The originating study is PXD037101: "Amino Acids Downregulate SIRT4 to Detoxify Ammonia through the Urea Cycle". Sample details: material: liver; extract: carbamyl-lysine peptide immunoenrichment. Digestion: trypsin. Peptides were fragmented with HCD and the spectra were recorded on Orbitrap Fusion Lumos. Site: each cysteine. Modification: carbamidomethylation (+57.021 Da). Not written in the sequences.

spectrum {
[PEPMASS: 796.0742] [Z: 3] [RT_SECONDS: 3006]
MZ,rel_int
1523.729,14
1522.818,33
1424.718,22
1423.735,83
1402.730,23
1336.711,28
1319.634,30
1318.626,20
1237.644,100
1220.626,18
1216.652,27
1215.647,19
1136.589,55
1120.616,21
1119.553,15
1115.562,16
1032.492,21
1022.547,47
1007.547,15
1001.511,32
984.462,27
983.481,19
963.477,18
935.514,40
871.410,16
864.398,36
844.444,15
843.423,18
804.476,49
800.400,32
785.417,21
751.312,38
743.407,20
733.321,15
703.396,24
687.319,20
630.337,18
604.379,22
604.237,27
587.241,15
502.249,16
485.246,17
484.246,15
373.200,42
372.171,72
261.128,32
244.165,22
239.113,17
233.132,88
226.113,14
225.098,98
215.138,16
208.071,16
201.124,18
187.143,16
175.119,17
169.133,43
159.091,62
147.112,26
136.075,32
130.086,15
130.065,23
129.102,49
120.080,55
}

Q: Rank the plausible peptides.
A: {"M[Oxidation]LGGNDFLVSVTNSMTVSELKK": "99%"}

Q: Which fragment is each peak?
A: 1237.644: y11; 233.132: a2; 1423.735: y13; 120.080: immonium F; 1136.589: y10; 804.476: y7; 129.102: y1-H2O; 1022.547: y9; 935.514: y8; 751.312: b7; 864.398: b8; 1522.818: y14; 261.128: b2; 1336.711: y12; 604.237: b6; 147.112: y1; 1032.492: b10-H2O; 1220.626: y11-NH3; 201.124: int. VT; 963.477: b9; 130.086: y1-NH3; 1119.553: y10-NH3

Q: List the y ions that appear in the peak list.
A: y1, y7, y8, y9, y10, y11, y12, y13 and y14.

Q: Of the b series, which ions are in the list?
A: b2, b6, b7, b8 and b9.

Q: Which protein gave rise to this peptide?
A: Ubiquitin-like protein ISG15 (Isg15, Q64339), residues 9 to 30.

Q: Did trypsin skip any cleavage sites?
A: 1: after K21.